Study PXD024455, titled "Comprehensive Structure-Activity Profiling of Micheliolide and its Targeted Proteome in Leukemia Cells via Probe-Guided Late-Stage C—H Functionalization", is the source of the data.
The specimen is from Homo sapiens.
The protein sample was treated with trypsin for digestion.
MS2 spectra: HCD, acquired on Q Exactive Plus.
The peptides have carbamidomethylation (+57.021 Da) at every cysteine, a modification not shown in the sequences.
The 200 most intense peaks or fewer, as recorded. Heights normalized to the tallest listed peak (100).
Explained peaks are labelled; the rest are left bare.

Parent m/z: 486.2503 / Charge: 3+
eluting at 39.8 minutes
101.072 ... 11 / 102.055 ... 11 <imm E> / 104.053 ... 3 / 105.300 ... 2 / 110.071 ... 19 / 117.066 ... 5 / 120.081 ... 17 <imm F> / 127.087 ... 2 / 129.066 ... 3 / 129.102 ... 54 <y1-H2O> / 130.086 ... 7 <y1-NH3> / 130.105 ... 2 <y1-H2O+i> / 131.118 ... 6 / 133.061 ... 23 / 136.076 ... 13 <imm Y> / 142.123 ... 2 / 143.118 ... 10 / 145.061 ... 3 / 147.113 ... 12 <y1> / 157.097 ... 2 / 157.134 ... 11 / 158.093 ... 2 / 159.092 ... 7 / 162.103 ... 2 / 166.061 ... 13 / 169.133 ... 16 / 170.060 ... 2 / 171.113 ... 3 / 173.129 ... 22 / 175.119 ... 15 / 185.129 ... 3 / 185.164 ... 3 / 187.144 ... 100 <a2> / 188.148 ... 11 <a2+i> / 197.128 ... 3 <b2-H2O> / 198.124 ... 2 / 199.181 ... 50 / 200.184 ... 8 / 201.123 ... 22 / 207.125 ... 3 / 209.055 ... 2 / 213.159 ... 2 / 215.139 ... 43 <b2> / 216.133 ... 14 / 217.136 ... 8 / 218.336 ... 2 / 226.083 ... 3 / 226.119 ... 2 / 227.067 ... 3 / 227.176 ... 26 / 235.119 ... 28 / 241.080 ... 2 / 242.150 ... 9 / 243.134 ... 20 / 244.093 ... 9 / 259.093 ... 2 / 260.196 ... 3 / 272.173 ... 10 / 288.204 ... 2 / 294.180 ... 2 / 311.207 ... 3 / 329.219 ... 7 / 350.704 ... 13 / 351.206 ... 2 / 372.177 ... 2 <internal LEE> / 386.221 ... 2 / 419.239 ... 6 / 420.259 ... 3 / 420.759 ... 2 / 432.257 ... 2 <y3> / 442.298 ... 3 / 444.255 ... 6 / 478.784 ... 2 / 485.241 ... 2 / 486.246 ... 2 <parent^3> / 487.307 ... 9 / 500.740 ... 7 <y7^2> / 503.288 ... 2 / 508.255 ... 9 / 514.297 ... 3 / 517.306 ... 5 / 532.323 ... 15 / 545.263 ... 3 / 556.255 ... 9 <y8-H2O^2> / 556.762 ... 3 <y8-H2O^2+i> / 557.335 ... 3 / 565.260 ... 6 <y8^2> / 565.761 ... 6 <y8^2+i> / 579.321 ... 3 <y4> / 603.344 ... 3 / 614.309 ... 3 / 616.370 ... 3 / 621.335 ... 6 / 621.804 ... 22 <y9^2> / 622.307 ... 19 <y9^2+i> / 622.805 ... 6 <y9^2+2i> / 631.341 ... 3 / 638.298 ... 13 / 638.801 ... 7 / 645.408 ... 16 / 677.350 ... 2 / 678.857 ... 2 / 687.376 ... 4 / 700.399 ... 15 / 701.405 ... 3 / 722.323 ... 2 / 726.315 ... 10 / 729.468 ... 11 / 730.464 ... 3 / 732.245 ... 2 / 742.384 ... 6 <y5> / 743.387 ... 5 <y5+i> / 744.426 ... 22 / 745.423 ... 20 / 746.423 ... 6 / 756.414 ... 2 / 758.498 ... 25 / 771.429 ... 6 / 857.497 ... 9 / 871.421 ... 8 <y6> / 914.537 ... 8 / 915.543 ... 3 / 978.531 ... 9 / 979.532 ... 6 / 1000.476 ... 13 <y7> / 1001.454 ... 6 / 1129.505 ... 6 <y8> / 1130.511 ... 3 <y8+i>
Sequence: TLLEEEYFREK, 99%
Mods: none | Error: +3.1 ppm | Bonds covered: 8 of 10 | Source protein: DNA mismatch repair protein Msh6 (MSH6, P52701) | Taxon: Homo sapiens | Order not fixed by the main ion series: T1-L2, R9-E10